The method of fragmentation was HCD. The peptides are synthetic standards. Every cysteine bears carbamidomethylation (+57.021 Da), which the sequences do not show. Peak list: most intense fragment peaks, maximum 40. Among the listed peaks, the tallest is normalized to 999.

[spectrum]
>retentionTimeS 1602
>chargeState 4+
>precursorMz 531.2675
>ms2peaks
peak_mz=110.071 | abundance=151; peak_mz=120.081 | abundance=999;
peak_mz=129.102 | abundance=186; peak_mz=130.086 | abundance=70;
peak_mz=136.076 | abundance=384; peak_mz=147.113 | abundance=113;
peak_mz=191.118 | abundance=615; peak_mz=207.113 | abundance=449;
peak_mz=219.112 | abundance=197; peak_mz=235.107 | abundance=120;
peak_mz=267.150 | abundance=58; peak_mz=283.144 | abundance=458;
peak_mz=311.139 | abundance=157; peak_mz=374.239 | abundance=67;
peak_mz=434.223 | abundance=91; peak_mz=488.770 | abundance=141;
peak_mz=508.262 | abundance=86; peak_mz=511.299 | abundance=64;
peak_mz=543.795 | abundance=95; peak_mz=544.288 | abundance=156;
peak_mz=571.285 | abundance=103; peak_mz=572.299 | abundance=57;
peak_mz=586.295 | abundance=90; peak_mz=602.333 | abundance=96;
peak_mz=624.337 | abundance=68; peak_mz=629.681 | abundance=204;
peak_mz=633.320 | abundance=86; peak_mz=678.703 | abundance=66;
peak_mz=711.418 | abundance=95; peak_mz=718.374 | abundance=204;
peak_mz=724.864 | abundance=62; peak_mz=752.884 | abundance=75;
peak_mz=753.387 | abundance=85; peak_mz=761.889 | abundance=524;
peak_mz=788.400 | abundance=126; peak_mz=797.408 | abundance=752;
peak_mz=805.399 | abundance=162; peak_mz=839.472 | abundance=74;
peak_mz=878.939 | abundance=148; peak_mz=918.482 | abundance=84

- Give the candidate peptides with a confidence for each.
  1. AFFYASGLSRHQSVHTGEK (99%)

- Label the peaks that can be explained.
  {"147.113": "y1", "434.223": "y4", "571.285": "y5", "633.320": "y11(2+)", "718.374": "y13(2+)", "761.889": "y14(2+)", "508.262": "y14(3+)", "797.408": "y15(2+)", "878.939": "y16(2+)", "586.295": "y16(3+)", "219.112": "b2", "129.102": "y1-18", "130.086": "y1-17", "752.884": "y14-18(2+)", "788.400": "y15-18(2+)", "191.118": "a2", "283.144": "internal-FY-28", "311.139": "internal-FY", "110.071": "imm(H)", "120.081": "imm(F)", "136.076": "imm(Y)", "753.387": "y14-18(2+) iso1"}
Likely interfering peptide: SFNRVSNLVQHQSIHAGVK, charge 4, m/z 531.04; its peaks: b2 235.107, y4 374.239, y5 511.299, y7 711.418, b7 805.399, y8 839.472, b8 918.482